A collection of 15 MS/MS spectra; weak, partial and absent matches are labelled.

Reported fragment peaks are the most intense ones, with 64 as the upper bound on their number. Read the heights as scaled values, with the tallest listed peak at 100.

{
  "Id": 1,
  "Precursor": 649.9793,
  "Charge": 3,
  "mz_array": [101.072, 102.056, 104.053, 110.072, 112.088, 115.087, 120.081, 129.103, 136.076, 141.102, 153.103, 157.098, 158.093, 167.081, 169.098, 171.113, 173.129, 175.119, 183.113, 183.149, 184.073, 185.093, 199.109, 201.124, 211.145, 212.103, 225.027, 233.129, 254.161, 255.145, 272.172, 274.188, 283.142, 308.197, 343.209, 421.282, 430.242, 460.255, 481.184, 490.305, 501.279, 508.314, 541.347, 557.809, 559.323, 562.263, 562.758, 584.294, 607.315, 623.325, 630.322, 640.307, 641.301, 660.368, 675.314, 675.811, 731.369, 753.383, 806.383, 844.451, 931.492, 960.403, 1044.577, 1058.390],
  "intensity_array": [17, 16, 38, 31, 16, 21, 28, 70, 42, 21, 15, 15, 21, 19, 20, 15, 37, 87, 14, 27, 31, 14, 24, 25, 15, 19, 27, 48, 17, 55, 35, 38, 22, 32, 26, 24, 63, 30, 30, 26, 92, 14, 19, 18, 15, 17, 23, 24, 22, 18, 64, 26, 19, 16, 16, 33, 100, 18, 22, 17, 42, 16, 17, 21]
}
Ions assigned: 175.119 [y1 +R], 272.172 [y2 +P], 343.209 [y3 +A], 430.242 [y4 +S], 501.279 [y5 +A], 630.322 [y6 +E], 731.369 [y7 +T], 844.451 [y8 +L], 931.492 [y9 +S], 1044.577 [y10 +L], 158.093 [y1-NH3], 254.161 [y2-H2O], 255.145 [y2-NH3], 184.073 [b3-H2O], 806.383 [b9-H3PO4], 212.103 [internal GGP], 308.197 [internal PPI], 421.282 [internal PPIL], 508.314 [internal PPILS], 102.056 [imm. E], 104.053 [imm. M], 112.088 [imm. R-NH3]
Possible peptides:
#1 SGGPMS[Phospho]PPILSLTEASAPR: favoured, 75%
#2 S[Phospho]GGPMSPPILSLTEASAPR: outside chance, 25%
Taxon: Neurospora crassa

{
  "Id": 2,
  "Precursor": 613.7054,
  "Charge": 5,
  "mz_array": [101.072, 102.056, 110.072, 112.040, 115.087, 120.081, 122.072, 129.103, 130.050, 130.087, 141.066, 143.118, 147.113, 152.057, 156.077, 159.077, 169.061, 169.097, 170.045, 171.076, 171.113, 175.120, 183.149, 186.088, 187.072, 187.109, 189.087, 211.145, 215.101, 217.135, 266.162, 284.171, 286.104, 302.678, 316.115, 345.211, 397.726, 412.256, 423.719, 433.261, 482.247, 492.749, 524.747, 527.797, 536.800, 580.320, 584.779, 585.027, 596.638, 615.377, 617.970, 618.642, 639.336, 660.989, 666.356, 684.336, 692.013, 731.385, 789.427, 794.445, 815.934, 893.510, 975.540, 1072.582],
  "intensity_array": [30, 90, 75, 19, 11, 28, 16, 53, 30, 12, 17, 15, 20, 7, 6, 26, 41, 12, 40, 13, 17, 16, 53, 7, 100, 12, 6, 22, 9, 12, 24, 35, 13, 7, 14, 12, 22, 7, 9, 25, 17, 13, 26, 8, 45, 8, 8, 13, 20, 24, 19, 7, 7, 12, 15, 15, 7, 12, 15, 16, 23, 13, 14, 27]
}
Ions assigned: 147.113 [y1 +K], 284.171 [y2 +H], 975.540 [y8], 536.800 [y9++ +P], 580.320 [y10++ +S], 666.356 [y12++ +AT], 815.934 [y15++ +GLE], 130.050 [b1 +[Acetyl]-S], 187.072 [b2 +G], 316.115 [b3 +E], 129.103 [y1-H2O], 130.087 [y1-NH3], 266.162 [y2-H2O], 527.797 [y9-H2O++], 169.061 [b2-H2O], 102.056 [a1], 159.077 [a2], 143.118 [internal AV-CO], 171.076 [internal TS-H2O], 171.113 [internal AV], 183.149 [internal PL-CO], 186.088 [internal QG], 187.109 [internal VD-CO], 189.087 [internal TS], 211.145 [internal PL], 215.101 [internal VD], 101.072 [imm. Q], 110.072 [imm. H]
Possible peptides:
#1 [Acetyl]-SGEPLTKVDS[Phospho]AVQGLEATSPPKESHIHK: uncertain, 60%
#2 [Acetyl]-SGEPLT[Phospho]KVDSAVQGLEATSPPKESHIHK: outside chance, 30%
Taxon: Neurospora crassa

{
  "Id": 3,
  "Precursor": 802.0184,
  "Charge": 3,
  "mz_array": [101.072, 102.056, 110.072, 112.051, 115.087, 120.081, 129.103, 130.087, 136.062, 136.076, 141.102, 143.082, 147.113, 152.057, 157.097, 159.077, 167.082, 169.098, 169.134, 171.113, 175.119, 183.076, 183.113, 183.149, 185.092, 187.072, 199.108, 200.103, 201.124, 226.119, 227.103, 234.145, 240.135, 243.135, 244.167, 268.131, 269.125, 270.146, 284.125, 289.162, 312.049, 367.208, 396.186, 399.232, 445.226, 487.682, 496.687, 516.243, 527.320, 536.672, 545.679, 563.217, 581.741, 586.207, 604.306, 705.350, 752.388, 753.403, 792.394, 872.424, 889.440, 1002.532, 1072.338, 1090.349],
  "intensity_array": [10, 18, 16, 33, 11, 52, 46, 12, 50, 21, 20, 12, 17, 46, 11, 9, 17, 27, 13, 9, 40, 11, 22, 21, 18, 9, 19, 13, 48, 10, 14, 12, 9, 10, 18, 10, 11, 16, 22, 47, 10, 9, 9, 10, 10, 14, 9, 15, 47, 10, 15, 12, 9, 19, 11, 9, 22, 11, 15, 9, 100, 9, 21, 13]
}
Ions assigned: 175.119 [y1 +R], 289.162 [y2 +N], 604.306 [y5 +LSD], 705.350 [y6 +T], 792.394 [y7 +S], 889.440 [y8 +P], 445.226 [y8++], 1002.532 [y9 +L], 563.217 [b5], 1090.349 [b10], 545.679 [b10++], 1072.338 [b10-H2O], 496.687 [b10-H3PO4++], 536.672 [b10-H2O++], 586.207 [b11-H2O++], 581.741 [b12-H3PO4++], 101.072 [imm. Q], 110.072 [imm. H]
Possible peptides:
#1 [Gln->pyro-Glu]-QHQDAS[Phospho]GSDTVAAALPSTLSDNR: uncertain, 50%
#2 [Gln->pyro-Glu]-QHQDASGS[Phospho]DTVAAALPSTLSDNR: uncertain, 40%
Taxon: Neurospora crassa

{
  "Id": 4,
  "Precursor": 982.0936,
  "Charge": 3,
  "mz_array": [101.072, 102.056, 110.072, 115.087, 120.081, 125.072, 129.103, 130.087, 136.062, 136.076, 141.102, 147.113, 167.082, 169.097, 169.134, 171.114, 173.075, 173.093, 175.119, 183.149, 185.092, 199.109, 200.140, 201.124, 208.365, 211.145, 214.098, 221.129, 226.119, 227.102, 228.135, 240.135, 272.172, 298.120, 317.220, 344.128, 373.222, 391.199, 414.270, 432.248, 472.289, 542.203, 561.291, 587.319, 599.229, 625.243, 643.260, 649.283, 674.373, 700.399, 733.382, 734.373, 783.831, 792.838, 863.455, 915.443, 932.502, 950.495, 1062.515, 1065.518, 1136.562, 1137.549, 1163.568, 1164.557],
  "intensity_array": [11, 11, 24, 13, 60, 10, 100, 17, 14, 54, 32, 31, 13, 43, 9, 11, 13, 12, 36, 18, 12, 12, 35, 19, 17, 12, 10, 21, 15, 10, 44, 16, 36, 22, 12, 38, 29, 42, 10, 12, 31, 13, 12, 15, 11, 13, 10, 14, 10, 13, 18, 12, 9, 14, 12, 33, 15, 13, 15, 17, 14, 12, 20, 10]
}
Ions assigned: 147.113 [y1 +K], 317.220 [y3 +AV], 432.248 [y4 +D], 561.291 [y5 +E], 674.373 [y6 +I], 173.093 [b2 +AT], 414.270 [b4 +KL], 649.283 [b11++], 792.838 [b14++ +ETG], 129.103 [y1-H2O], 130.087 [y1-NH3], 915.443 [y9-H3PO4], 1062.515 [y10-H3PO4], 1163.568 [y11-H3PO4], 783.831 [b14-H2O++], 102.056 [imm. E], 110.072 [imm. H], 120.081 [imm. F]
Possible peptides:
#1 ATKLEEDHEEDETGVTFGS[Phospho]DIEDAVK: probable, 90%
Precursor mass error: +1.5 ppm
Taxon: Neurospora crassa

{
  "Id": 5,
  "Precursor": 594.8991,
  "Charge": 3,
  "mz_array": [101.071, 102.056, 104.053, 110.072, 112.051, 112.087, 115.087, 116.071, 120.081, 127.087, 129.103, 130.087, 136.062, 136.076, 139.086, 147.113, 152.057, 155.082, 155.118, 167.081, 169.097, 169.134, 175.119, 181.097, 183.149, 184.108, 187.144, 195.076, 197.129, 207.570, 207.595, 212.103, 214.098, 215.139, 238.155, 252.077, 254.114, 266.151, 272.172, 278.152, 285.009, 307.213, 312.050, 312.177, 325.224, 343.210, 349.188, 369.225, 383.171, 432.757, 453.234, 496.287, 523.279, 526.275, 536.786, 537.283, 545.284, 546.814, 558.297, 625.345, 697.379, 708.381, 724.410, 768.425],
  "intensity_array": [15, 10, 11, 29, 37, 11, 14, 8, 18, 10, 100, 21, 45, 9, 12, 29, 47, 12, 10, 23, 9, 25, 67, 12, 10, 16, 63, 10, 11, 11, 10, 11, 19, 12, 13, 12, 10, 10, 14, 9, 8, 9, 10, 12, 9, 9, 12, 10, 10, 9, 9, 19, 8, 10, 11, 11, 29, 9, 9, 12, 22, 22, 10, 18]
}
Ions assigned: 147.113 [y1 +K], 278.152 [y2 +M], 215.139 [b2 +TL], 129.103 [y1-H2O], 130.087 [y1-NH3], 197.129 [b2-H2O], 187.144 [a2], 104.053 [imm. M], 110.072 [imm. H]
Possible peptides:
#1 TLS[Phospho]PSSSHTS[Phospho]LC[Carbamidomethyl]SMK: outside chance, 15%
#2 TLS[Phospho]PS[Phospho]SSHTSLC[Carbamidomethyl]SMK: outside chance, 10%
#3 TLS[Phospho]PSSSHT[Phospho]SLC[Carbamidomethyl]SMK: outside chance, 5%

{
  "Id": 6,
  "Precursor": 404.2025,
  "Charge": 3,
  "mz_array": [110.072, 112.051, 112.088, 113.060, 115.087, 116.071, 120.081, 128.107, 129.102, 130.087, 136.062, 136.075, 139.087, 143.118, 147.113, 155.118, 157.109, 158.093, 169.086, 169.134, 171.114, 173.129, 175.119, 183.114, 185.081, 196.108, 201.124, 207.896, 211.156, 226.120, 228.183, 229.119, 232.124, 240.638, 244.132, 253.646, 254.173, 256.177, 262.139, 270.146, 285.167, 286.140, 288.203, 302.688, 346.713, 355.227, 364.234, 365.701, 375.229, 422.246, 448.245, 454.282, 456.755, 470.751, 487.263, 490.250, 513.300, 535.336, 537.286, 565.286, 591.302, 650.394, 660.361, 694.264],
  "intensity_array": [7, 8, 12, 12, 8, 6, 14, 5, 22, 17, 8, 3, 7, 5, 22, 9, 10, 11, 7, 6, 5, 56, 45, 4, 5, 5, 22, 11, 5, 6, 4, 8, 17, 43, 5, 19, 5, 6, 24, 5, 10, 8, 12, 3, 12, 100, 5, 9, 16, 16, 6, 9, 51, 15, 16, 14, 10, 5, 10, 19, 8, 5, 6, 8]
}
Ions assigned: 175.119 [y1 +R], 487.263 [y4 +PSQ], 244.132 [y4++], 365.701 [y6++ +SR], 422.246 [y7++ +L], 201.124 [b2 +SL], 157.109 [y1-H2O], 158.093 [y1-NH3], 285.167 [y2-H2O], 456.755 [y8-H3PO4++], 513.300 [y9-H3PO4++], 183.114 [b2-H2O], 270.146 [b3-H3PO4], 173.129 [a2], 112.088 [imm. R-NH3]
Possible peptides:
#1 SLS[Phospho]LSRPSQR: secure, 99%
Precursor mass error: -0.8 ppm
Taxon: Neurospora crassa

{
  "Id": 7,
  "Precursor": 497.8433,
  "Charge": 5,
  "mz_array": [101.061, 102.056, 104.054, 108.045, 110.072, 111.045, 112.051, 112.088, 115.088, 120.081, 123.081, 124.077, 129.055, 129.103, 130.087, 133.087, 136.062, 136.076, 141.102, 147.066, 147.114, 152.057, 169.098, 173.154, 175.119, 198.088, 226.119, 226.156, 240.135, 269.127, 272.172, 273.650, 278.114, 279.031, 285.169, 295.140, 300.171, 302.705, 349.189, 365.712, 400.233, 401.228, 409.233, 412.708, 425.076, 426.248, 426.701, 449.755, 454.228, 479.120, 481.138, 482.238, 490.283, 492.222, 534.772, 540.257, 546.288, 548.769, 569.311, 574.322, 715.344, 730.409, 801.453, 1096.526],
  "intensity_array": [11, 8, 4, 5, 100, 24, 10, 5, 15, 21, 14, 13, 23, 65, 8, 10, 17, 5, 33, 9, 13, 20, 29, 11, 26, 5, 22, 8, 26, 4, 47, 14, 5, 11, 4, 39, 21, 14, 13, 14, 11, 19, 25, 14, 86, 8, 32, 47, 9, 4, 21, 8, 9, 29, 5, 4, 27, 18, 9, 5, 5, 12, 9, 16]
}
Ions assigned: 175.119 [y1 +R], 272.172 [y2 +P], 409.233 [y3 +H], 546.288 [y4 +H], 273.650 [y4++], 730.409 [y6 +AL], 365.712 [y6++], 801.453 [y7 +A], 401.228 [y7++], 449.755 [y8++ +P], 300.171 [y8+++], 715.344 [b6], 426.701 [b7++ +H], 492.222 [b8++ +M], 1096.526 [b9 +I], 548.769 [b9++], 226.119 [b2-H2O], 482.238 [b4-H2O], 540.257 [b9-NH3++], 141.102 [internal PA-CO], 169.098 [internal PA], 240.135 [internal PAA], 104.054 [imm. M], 110.072 [imm. H], 112.088 [imm. R-NH3]
Possible peptides:
#1 KDQQSQHMIPQS[Phospho]VPAALHHPR: secure, 99%
Precursor mass error: -1.8 ppm
Taxon: Neurospora crassa

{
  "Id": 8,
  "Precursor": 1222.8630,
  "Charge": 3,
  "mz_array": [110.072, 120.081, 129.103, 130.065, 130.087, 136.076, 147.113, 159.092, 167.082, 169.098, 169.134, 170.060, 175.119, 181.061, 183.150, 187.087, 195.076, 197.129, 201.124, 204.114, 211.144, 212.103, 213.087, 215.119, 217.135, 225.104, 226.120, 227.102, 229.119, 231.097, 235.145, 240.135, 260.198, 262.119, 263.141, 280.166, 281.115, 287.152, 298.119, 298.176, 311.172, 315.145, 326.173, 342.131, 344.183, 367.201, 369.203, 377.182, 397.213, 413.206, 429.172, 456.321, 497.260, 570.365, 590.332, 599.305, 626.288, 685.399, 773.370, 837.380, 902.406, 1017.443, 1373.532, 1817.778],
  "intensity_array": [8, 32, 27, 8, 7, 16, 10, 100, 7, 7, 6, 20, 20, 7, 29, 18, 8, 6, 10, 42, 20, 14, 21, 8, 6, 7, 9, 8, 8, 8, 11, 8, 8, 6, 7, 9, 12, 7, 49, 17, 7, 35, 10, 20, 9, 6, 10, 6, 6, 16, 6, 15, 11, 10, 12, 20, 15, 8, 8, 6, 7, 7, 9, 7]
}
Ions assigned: 147.113 [y1 +K], 260.198 [y2 +L], 456.321 [y4 +PV], 570.365 [y5 +N], 685.399 [y6 +D], 231.097 [b2 +[Acetyl]-ST], 344.183 [b3 +L], 129.103 [y1-H2O], 130.087 [y1-NH3], 1017.443 [y18-H2O++], 213.087 [b2-H2O], 326.173 [b3-H2O], 413.206 [b4-H2O], 280.166 [internal LPS-H2O], 298.176 [internal LPS], 311.172 [internal NPV], 397.213 [internal ADLP], 110.072 [imm. H], 120.081 [imm. F], 159.092 [imm. W]
Possible peptides:
#1 [Acetyl]-STLSFNWDDAHADLPSDSEAT[Phospho]EEDLLDNPVLK: outside chance, 20%
#2 [Acetyl]-STLS[Phospho]FNWDDAHADLPSDSEATEEDLLDNPVLK: outside chance, 15%
#3 [Acetyl]-STLSFNWDDAHADLPS[Phospho]DSEATEEDLLDNPVLK: outside chance, 15%
#4 [Acetyl]-STLSFNWDDAHADLPSDS[Phospho]EATEEDLLDNPVLK: outside chance, 10%

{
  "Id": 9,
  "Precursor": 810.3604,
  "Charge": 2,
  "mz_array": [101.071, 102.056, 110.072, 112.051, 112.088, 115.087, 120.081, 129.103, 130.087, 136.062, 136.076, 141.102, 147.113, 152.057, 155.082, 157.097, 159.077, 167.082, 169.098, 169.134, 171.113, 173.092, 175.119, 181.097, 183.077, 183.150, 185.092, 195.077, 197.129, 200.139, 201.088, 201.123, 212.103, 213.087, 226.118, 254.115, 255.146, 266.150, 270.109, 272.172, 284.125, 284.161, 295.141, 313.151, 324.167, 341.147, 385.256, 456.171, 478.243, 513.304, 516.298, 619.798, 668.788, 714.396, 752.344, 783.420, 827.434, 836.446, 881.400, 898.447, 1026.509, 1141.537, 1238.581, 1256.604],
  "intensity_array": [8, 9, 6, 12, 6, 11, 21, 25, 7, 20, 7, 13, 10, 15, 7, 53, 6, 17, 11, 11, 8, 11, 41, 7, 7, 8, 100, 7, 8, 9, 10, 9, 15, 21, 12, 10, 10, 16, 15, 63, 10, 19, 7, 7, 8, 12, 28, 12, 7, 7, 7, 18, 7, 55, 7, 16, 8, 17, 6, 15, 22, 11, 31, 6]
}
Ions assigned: 175.119 [y1 +R], 272.172 [y2 +P], 385.256 [y3 +L], 516.298 [y4 +M], 714.396 [y6 +PT], 881.400 [y7 +S[Phospho]], 668.788 [y12++], 185.092 [b2 +SP], 284.161 [b3 +V], 255.146 [y2-NH3], 783.420 [y7-H3PO4], 898.447 [y8-H3PO4], 1026.509 [y10-H3PO4], 1141.537 [y11-H3PO4], 1238.581 [y12-H3PO4], 619.798 [y12-H3PO4++], 167.082 [b2-H2O], 266.150 [b3-H2O], 157.097 [a2], 169.134 [internal PV-CO], 197.129 [internal PV], 213.087 [internal PD], 270.109 [internal PDG], 341.147 [internal PDGA], 456.171 [internal PDGAD], 112.088 [imm. R-NH3]
Possible peptides:
#1 SPVPDGADS[Phospho]PTMLPR: secure, 99%
Precursor mass error: +0.0 ppm
Taxon: Neurospora crassa

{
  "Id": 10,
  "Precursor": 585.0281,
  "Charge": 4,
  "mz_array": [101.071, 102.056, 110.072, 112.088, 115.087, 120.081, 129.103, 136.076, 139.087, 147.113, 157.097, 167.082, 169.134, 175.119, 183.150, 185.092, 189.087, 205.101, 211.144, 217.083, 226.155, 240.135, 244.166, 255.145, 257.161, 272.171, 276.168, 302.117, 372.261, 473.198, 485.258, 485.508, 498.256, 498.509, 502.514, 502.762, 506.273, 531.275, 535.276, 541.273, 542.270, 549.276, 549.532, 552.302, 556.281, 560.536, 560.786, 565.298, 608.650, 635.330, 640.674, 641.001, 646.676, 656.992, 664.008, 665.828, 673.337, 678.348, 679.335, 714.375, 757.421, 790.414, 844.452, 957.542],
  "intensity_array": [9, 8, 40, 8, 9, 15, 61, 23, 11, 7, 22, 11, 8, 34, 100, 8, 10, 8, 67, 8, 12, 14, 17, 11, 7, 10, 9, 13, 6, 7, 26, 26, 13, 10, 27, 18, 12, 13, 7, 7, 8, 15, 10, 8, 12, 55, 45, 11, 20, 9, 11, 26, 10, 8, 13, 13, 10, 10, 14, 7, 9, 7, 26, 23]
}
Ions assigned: 175.119 [y1 +R], 272.171 [y2 +P], 549.276 [y4 +YN], 790.414 [y6 +QL], 531.275 [y8++ +RD], 665.828 [y11++ +PGD], 646.676 [y16+++], 485.258 [y16++++], 255.145 [y2-NH3], 302.117 [b3-H3PO4], 205.101 [a2], 560.536 [parent-H3PO4++++], 101.071 [imm. Q], 112.088 [imm. R-NH3], 136.076 [imm. Y], 485.508 [y16++++ 13C], 560.786 [parent-H3PO4++++ 13C]
Possible peptides:
#1 TMS[Phospho]PPTRRPGDRDQLYNPR: favoured, 75%
#2 T[Phospho]MSPPTRRPGDRDQLYNPR: outside chance, 10%
Taxon: Neurospora crassa

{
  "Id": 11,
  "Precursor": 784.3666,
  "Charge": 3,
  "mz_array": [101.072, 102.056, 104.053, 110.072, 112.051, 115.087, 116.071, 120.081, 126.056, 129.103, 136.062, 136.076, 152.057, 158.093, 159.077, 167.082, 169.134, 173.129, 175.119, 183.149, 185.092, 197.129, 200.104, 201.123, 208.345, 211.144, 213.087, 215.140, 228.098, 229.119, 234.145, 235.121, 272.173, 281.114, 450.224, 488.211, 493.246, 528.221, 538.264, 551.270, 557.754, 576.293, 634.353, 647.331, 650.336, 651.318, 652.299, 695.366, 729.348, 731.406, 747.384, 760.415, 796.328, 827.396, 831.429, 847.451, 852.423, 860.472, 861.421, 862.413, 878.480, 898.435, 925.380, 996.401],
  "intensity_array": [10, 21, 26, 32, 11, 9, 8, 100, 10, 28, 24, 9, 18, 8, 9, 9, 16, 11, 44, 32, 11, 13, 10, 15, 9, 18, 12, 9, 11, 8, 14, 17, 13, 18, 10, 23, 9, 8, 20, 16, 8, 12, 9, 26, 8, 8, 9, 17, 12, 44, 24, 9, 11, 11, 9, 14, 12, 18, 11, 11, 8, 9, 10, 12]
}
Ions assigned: 175.119 [y1 +R], 272.173 [y2 +P], 747.384 [y7], 860.472 [y8 +L], 878.480 [y17++], 158.093 [y1-NH3], 102.056 [imm. E], 104.053 [imm. M]
Possible peptides:
#1 S[Phospho]SDEPTPTSGEIPILGTMVSPR: outside chance, 25%
#2 SSDEPT[Phospho]PTSGEIPILGTMVSPR: outside chance, 15%
#3 SS[Phospho]DEPTPTSGEIPILGTMVSPR: outside chance, 10%

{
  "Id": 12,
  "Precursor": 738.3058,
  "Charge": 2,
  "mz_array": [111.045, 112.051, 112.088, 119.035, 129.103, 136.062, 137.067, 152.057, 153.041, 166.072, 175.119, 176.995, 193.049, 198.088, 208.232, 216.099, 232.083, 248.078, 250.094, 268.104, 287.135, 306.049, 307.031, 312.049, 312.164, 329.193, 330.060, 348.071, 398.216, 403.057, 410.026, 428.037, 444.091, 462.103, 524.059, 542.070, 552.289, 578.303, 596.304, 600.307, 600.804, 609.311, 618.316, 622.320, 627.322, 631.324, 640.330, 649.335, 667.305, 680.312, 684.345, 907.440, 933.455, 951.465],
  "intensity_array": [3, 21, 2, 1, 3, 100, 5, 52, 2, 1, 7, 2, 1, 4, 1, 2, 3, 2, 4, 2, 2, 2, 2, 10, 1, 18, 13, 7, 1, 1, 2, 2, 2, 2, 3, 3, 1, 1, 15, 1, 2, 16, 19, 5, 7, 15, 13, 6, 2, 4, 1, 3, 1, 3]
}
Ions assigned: 175.119 [y1 +R], 329.193 [y3 +PG], 216.099 [b3 +GSA], 287.135 [b4 +A], 312.164 [y3-NH3], 398.216 [y4-H3PO4], 596.304 [y6-H3PO4], 198.088 [b3-H2O], 684.345 [b8-H3PO4], 112.088 [imm. R-NH3]
Possible peptides:
#1 GSAAATS[Phospho]RPTS[Phospho]PGR: uncertain, 40%
#2 GSAAAT[Phospho]SRPTS[Phospho]PGR: outside chance, 35%

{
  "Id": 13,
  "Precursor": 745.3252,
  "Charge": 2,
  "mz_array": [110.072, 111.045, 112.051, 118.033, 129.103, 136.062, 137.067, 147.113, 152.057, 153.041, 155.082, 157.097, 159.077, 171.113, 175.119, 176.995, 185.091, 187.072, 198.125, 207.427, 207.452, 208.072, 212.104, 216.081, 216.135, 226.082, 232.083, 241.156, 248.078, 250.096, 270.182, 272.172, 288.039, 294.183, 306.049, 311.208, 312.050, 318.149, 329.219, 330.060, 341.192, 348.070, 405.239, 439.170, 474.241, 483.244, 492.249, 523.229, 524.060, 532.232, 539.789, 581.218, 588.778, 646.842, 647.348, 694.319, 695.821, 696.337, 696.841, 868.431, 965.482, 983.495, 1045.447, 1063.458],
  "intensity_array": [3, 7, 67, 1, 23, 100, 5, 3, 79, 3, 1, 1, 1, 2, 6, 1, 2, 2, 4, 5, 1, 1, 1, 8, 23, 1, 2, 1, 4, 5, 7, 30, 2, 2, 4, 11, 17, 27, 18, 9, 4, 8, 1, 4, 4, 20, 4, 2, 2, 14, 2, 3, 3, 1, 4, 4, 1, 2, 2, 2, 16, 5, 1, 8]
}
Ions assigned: 175.119 [y1 +R], 272.172 [y2 +P], 439.170 [y3 +S[Phospho]], 581.218 [y10++], 216.135 [b2 +SK], 329.219 [b3 +I], 341.192 [y3-H3PO4], 1063.458 [y10-H3PO4], 532.232 [y10-H3PO4++], 588.778 [y11-H3PO4++], 198.125 [b2-H2O], 311.208 [b3-H2O], 696.337 [parent-H3PO4++], 212.104 [internal PGG], 696.841 [parent-H3PO4++ 13C]
Possible peptides:
#1 SKIPGGSKT[Phospho]DS[Phospho]PR: uncertain, 45%
#2 SKIPGGS[Phospho]KTDS[Phospho]PR: uncertain, 45%
Taxon: Neurospora crassa

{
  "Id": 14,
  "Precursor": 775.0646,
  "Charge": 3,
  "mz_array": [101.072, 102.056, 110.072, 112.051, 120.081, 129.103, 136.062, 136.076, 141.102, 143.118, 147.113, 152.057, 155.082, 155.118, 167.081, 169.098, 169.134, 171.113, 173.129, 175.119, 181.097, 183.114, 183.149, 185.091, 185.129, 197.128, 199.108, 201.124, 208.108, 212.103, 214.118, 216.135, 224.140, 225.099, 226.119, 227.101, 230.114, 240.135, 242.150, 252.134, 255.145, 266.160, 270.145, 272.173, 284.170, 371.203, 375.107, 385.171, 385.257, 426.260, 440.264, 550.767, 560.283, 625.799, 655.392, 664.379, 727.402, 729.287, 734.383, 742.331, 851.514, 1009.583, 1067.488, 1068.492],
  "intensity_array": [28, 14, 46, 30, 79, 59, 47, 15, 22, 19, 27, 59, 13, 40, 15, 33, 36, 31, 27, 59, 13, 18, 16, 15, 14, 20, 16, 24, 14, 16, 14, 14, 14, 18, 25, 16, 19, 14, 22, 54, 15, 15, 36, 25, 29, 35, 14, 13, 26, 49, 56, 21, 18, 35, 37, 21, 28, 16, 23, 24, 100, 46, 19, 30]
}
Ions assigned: 175.119 [y1 +R], 272.173 [y2 +P], 440.264 [y4 +PA], 655.392 [y6 +SK], 851.514 [y8 +PV], 426.260 [y8++], 1009.583 [y10 +GT], 226.119 [b2 +QP], 255.145 [y2-NH3], 208.108 [b2-H2O], 375.107 [b3-H2O], 101.072 [a1], 102.056 [imm. E]
Possible peptides:
#1 QPS[Phospho]PGKAPETQLGTPVSKPAPR: probable, 85%
Precursor mass error: -0.6 ppm
Taxon: Neurospora crassa

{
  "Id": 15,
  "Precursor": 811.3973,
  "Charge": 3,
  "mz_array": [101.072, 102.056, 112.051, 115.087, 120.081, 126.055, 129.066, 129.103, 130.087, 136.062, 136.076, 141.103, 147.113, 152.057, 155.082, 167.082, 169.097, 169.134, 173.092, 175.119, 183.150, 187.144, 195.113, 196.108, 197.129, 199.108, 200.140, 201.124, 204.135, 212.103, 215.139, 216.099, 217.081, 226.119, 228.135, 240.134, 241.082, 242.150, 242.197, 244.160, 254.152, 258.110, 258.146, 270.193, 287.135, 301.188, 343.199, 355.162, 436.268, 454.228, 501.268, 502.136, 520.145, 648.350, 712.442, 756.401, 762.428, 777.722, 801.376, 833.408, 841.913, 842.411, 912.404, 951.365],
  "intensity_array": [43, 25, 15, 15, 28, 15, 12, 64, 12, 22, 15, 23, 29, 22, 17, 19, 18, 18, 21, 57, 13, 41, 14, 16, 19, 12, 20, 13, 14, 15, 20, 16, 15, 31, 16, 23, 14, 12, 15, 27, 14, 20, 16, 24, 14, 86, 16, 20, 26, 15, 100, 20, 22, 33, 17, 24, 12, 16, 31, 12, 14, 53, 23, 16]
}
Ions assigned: 147.113 [y1 +K], 501.268 [y4 +PQE], 801.376 [y7 +GQD], 215.139 [b2 +TL], 343.199 [b3 +Q], 129.103 [y1-H2O], 130.087 [y1-NH3], 258.146 [y2-H2O], 912.404 [y8-NH3], 197.129 [b2-H2O], 187.144 [a2], 287.135 [internal TAN], 355.162 [internal PQE], 101.072 [imm. Q], 102.056 [imm. E]
Possible peptides:
#1 TLQLDS[Phospho]PIGVTANIQGQDPQEK: uncertain, 40%
#2 TLQLDSPIGVT[Phospho]ANIQGQDPQEK: outside chance, 20%

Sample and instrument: organism=Neurospora crassa. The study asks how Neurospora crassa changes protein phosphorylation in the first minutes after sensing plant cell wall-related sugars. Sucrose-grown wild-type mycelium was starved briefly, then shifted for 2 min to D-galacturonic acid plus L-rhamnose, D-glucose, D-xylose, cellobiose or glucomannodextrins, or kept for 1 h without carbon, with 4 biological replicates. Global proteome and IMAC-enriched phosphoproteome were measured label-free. Mycelia lysed, reduced, alkylated, trypsin digested, C18 desalted; 200 µg peptides enriched for phosphopeptides by Fe3+-NTA IMAC; label-free LC-MS/MS on Q Exactive (HF) for global and phospho-proteome. Proteolysis: trypsin.